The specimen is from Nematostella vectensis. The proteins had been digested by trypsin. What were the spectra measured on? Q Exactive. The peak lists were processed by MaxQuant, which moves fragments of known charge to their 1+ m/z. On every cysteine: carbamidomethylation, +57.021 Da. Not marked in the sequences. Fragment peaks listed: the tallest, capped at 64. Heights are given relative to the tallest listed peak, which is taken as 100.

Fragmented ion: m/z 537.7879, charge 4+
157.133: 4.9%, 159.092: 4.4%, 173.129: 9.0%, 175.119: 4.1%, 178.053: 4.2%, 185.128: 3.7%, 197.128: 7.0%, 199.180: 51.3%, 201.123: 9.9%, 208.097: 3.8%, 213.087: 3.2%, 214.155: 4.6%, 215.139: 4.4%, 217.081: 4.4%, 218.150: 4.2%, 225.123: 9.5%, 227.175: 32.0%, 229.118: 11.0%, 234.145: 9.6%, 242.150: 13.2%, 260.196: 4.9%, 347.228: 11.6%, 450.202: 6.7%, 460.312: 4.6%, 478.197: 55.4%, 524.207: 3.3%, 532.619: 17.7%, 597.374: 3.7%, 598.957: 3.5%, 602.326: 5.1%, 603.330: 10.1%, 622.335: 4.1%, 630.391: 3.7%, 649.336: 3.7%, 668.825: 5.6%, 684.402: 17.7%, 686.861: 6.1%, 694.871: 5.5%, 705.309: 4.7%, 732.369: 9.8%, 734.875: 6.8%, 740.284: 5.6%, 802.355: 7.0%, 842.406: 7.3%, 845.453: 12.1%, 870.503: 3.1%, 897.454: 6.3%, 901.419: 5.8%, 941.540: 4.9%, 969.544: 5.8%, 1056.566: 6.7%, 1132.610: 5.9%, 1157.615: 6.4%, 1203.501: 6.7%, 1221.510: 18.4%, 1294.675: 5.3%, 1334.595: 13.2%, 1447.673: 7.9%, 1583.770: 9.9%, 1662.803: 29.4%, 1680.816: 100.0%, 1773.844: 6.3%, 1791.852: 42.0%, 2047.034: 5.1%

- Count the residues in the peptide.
  Residue count: 20.

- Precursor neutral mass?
  Applying (m/z − 1.00728) × 4 yields 2147.122 Da.

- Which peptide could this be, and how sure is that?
  ILIQPDSSHTDASVSHIISK
Probability: 99%

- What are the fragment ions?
  y(2) (234.145), y(3) (347.228), y(4) (460.312), y(5) (597.374), y(6) (684.402), y(8) (870.503), y(9) (941.540), y(10) (1056.566), y(11) (1157.615), y(12) (1294.675), y(14)++ (734.875), y(15) (1583.770), y(16) (1680.816), b(2) (227.175), y(16)-H2O (1662.803), y(17)-NH3 (1791.852), a(2) (199.180), int IS-CO (173.129), int IS (201.123), int PD (213.087), int IQ-CO (214.155), int TD (217.081), int IQ (242.150), int PDSSH (524.207)

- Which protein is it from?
  DNA polymerase alpha subunit B (NEMVEDRAFT_v1g166478, A7S4W9), residues 580 to 599.